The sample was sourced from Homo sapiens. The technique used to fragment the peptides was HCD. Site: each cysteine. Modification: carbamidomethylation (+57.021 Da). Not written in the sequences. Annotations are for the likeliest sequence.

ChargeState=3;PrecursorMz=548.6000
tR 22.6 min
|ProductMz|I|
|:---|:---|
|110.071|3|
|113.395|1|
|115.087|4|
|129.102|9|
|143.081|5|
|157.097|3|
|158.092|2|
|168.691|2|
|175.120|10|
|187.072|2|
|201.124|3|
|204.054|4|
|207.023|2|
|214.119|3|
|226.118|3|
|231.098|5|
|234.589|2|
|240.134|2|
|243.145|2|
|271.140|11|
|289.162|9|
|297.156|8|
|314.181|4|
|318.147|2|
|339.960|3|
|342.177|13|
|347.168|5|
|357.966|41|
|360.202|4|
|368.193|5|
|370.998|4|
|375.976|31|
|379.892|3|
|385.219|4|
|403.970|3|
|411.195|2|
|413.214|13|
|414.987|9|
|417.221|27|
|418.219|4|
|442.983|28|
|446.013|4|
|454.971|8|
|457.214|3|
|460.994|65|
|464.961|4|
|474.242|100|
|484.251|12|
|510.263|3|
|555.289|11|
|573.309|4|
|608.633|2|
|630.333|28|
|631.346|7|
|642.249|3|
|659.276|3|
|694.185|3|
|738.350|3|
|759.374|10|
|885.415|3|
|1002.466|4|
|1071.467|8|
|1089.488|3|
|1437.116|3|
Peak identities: y1 +R 175.12, y3 +GG 289.16, y4 +A 360.20, y5 +G 417.22, y6 +G 474.24, y7 +V 573.31, y8 +G 630.33, y9 +E 759.37, y12 +GGE 1002.47, y13 +S 1089.49, b2 +AA 143.08, b3 +A 214.12, b4 +G 271.14, b5 +A 342.18, b6 +A 413.21, b7 +A 484.25, b8 +A 555.29, b12 885.42, b14 +EG 1071.47, y1-17 158.09, y6-17 457.21, b11-18 738.35, a2 115.09, a4 243.15, a5 314.18, a6 385.22, int(GV-28) 129.10, int(GV) 157.10, int(GE) 187.07
What it could be:
* AAAGAAAASGGEEGVGGAGGR (0.99)
PTMs: none
Molecular formula: C64H106N24O27
Share of listed intensity explained: 53%
Bond coverage: 16 of 20
Species: Homo sapiens
Residues the ladder does not order: G10-E12